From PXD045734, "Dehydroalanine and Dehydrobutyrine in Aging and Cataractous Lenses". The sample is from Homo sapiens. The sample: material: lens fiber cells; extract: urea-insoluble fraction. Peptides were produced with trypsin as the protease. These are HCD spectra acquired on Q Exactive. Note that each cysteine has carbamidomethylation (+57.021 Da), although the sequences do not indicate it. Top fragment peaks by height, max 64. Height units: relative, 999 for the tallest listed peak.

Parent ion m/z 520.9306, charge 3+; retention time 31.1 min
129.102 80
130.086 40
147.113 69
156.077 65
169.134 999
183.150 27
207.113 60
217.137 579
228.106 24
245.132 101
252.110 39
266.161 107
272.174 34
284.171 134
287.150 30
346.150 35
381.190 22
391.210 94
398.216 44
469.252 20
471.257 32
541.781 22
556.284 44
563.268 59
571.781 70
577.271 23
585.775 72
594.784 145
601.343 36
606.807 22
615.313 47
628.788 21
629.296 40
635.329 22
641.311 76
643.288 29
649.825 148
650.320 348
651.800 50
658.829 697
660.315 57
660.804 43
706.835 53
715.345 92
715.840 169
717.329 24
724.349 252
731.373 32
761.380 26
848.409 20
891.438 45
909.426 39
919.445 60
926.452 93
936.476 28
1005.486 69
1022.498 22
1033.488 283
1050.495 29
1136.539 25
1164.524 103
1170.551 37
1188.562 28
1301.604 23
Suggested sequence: LMSFRPICSANHK, 0.99
PTMs: only the fixed ones
Theoretical neutral mass: 1559.7701 Da
Intensity explained: 53%
Backbone bonds with an ion: 10 of 12
Taxon: Homo sapiens
Measured neutral mass: 1559.770 Da
Residues the ladder does not order: P6-C8
Explained peaks: y1-18 at 129.102; y1-17 at 130.086; y1 at 147.113; a2 at 217.137; b2 at 245.132; internal-NH at 252.110; y2-18 at 266.161; y2 at 284.171; y3-17 at 381.190; internal-SFR at 391.210; y3 at 398.216; y4 at 469.252; y9(2+) at 541.781; y5 at 556.284; y10(2+) at 615.313; b5 at 635.329; internal-PICSAN at 643.288; y11-18(2+) at 649.825; y11-17(2+) at 650.320; y11(2+) at 658.829; y12-18(2+) at 715.345; y12-17(2+) at 715.840; y12(2+) at 724.349; y8-17 at 909.426; y8 at 926.452